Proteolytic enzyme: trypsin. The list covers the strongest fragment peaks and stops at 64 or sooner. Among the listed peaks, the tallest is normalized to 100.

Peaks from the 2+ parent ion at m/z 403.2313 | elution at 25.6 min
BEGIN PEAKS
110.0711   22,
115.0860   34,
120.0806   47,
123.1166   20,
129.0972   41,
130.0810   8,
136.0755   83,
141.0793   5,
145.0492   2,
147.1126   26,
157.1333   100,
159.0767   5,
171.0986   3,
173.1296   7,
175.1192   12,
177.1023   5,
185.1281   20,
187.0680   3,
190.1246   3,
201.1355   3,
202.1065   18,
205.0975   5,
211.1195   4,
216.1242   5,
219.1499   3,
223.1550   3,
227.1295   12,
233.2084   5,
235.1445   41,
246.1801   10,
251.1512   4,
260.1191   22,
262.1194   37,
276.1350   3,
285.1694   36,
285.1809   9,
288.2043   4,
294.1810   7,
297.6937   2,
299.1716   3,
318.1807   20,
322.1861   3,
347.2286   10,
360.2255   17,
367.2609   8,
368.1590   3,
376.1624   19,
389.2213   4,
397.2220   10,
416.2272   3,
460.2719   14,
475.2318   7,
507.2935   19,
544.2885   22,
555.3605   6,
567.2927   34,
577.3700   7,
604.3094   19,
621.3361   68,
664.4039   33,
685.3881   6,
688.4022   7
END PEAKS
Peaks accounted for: y(1) = 147.1126, y(2) = 246.1801, y(3) = 360.2255, y(4) = 507.2935, y(5) = 621.3361, b(2) = 185.1281, b(3) = 299.1716, y(5)-NH3 = 604.3094, a(2) = 157.1333, NFN internal = 376.1624, NFNV internal = 475.2318, immonium F = 120.0806
Possible identities:
1. ALNFNVK: probable
Elemental formula: C37H60N10O10 | Theoretical neutral mass: 804.4494 Da | Mass error: -1.7 ppm | Intensity explained: 35% | Bonds covered: 5 of 6 | Neutral mass: 804.448 Da | Order not shown by the fragments: A1-L2